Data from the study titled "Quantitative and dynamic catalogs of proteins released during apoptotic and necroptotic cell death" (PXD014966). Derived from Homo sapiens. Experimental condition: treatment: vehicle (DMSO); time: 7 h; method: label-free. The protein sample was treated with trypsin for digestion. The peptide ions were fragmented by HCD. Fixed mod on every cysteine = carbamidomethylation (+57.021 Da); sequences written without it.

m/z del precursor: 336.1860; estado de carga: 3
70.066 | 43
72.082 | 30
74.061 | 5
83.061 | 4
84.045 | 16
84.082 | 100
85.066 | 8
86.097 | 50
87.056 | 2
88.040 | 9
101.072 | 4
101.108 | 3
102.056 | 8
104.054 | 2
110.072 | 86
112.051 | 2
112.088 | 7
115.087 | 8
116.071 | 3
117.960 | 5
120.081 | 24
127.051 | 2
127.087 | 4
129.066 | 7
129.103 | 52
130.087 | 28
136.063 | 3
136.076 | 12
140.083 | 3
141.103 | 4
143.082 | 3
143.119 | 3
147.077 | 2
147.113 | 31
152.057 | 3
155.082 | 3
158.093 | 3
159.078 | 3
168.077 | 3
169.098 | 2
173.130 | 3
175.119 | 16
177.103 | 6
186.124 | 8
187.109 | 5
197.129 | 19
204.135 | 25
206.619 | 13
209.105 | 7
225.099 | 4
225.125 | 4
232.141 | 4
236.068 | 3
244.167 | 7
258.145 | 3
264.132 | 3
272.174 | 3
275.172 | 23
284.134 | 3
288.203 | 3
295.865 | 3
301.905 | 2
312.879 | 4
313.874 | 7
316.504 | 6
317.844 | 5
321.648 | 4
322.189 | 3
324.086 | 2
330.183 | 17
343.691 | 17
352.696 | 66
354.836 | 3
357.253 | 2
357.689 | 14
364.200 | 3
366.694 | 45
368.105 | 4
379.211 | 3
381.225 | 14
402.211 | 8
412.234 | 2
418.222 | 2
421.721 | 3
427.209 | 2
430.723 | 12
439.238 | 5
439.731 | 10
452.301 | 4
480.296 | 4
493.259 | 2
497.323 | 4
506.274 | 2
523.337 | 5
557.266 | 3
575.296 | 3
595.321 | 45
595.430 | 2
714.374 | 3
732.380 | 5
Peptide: [-17.0265]-QIRVDHAGK
Confidence: 99%
Mass error: +0.6 ppm | Bonds covered: 7 of 8 | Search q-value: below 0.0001 | Source protein: RNA-binding protein 3 (RBM3, P98179) | Position in protein: 76-84 | Observed mass: 1005.536 Da | Order not shown by the fragments: Q1-I2
Matched peaks: 72.08 = imm(V), 74.06 = y1++, 84.05 = a1, 84.08 = imm(K-NH3), 86.10 = imm(L/I), 88.04 = imm(D), 101.07 = imm(Q), 101.11 = imm(K), 110.07 = imm(H), 112.09 = imm(R-NH3), 129.07 = int AG, 129.10 = y1-H2O, 130.09 = y1-NH3, 147.11 = y1, 186.12 = y2-H2O, 187.11 = y2-NH3, 197.13 = a2, 204.14 = y2, 206.62 = y4++, 209.11 = int HA, 225.13 = b2, 258.15 = y3-NH3, 264.13 = y5++, 275.17 = y3, 330.18 = precursor-H2O+++, 357.69 = b6-H2O++, 364.20 = b3-NH3, 366.69 = b6++, 381.23 = b3, 402.21 = b7++, 412.23 = y4, 421.72 = b8-H2O++, 430.72 = b8++, 452.30 = a4, 480.30 = b4, 595.32 = b5, 714.37 = b6-H2O, 732.38 = b6